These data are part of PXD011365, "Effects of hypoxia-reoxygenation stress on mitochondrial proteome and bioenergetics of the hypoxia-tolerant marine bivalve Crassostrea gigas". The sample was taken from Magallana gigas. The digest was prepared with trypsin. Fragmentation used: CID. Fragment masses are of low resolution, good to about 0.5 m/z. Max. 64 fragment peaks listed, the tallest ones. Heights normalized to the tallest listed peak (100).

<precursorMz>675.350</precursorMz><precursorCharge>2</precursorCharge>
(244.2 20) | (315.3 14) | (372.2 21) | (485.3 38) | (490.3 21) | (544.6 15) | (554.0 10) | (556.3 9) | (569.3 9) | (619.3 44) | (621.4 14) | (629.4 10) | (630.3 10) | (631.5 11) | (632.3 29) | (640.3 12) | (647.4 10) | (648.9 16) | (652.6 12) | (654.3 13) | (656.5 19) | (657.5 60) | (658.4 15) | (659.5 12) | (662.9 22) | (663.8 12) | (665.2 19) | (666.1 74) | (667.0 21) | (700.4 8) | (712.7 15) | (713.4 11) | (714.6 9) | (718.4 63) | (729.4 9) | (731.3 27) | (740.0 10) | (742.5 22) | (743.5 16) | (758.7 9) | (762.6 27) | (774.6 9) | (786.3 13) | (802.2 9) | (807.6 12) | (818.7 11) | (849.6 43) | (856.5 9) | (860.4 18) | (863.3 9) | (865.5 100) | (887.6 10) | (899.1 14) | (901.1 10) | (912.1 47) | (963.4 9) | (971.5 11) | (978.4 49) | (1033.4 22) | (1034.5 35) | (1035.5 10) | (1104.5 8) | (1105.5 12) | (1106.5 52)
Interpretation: DQQLFVETLEK, 0.99
Modified residues: none | Calculated monoisotopic mass: 1348.6874 Da | Matched intensity: 44%
Fragment matches:
865.5,y(7)
666.1,precursor-H2O(2+)
718.4,y(6)
1106.5,y(9)
978.4,y(8)
619.3,y(5)
485.3,b(4)
632.3,b(5)
731.3,b(6)
490.3,y(4)
372.2,b(3) or y(3)-NH3
244.2,b(2)
860.4,b(7)
713.4,b(6)-H2O
554.0,y(9)(2+)
700.4,y(6)-H2O